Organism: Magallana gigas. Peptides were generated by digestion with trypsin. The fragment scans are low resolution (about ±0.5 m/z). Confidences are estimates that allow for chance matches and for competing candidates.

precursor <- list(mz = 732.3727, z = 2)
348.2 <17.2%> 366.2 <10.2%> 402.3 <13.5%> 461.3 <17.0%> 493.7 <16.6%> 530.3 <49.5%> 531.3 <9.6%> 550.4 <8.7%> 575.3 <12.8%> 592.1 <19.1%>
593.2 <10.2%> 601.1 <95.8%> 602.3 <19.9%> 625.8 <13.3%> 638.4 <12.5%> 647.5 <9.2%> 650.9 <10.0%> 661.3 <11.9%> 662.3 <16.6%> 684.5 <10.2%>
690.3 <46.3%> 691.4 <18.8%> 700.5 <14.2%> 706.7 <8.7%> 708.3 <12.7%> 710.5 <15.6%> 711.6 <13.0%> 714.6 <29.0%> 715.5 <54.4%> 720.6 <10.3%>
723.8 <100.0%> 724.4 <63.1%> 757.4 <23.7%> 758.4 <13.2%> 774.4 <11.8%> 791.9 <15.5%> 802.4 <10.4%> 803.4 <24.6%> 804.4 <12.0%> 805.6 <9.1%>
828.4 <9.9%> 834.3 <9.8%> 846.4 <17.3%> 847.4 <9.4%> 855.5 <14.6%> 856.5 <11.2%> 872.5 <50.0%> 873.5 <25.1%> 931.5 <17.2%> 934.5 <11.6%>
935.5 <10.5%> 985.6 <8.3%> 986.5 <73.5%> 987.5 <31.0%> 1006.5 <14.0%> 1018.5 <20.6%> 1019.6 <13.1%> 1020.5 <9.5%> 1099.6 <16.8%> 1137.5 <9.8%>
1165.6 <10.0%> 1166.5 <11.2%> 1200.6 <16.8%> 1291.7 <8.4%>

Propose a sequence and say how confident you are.
LGQFSQIC(+57.02)GQVAR (very strong, 99%)

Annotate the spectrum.
  723.8 parent-H2O++
  530.3 y5
  690.3 y6
  803.4 y7
  757.4 b7-NH3
  1018.5 y9
  691.4 y6 iso1
  931.5 y8
  1200.6 b11-H2O
  402.3 y7++
  758.4 b7-NH3 iso1
  1019.6 y9 iso1
  804.4 y7 iso1
  661.3 b6
  774.4 b7
  934.5 b8
  1165.6 y10
  531.3 y5 iso1
  647.5 y11++